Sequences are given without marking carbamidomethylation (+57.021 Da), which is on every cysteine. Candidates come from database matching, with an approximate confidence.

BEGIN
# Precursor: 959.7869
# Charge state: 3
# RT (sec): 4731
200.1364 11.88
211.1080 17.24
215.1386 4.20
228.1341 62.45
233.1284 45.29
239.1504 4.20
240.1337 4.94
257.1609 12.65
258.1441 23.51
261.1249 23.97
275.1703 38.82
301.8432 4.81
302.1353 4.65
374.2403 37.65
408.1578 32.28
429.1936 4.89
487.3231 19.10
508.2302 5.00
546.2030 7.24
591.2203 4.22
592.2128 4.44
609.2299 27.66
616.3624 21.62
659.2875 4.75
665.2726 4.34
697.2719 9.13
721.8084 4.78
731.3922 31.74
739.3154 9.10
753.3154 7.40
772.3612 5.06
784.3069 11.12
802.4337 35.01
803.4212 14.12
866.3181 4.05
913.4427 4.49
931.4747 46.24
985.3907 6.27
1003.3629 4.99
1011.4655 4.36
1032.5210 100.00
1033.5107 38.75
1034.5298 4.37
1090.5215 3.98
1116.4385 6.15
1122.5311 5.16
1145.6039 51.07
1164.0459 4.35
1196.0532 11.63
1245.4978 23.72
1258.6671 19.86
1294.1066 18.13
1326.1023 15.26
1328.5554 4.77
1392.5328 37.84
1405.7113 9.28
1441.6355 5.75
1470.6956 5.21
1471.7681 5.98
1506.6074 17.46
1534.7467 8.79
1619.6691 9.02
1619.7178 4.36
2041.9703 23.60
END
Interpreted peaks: 275.1703: y2 +QK, 374.2403: y3 +V, 487.3231: y4 +I, 616.3624: y5 +E, 731.3922: y6 +D, 802.4337: y7 +A, 931.4747: y8 +E, 1032.5210: y9 +T, 1145.6039: y10 +L, 1258.6671: y11 +I, 1405.7113: y12 +M[Oxidation], 1534.7467: y13 +E, 2041.9703: y17, 228.1341: b2 +IN, 1619.6691: b13, 257.1609: y2-H2O, 258.1441: y2-NH3, 211.1080: b2-NH3, 772.3612: b7-CH4SO, 200.1364: a2, 215.1386: internal LT, 233.1284: internal PY-CO, 261.1249: internal PY, 302.1353: internal TEA, 408.1578: internal PYM[Oxidation], 508.2302: internal PCHI, 609.2299: internal PYM[Oxidation]SN, 784.3069: internal PCHIEM[Oxidation]
Peptide: INPYM[Oxidation]SNPCHIEM[Oxidation]ILTEADEIVQK 99%
Mass error: -0.2 ppm
Share of listed intensity explained: 69%
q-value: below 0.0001
From protein: Large ribosomal subunit protein uL22 (SMACR_02562, A0A8S8ZDH9)

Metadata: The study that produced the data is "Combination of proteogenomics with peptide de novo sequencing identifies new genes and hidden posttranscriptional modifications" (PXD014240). Sample origin: Sordaria macrospora. The sample: strain: R19027 (wild type); genotype: wild type; genome: PRJNA391581; material: mycelium; time: 7 days; medium: BMM liquid medium; method: trypsin digestion, pH 8. The peptides result from digestion with trypsin.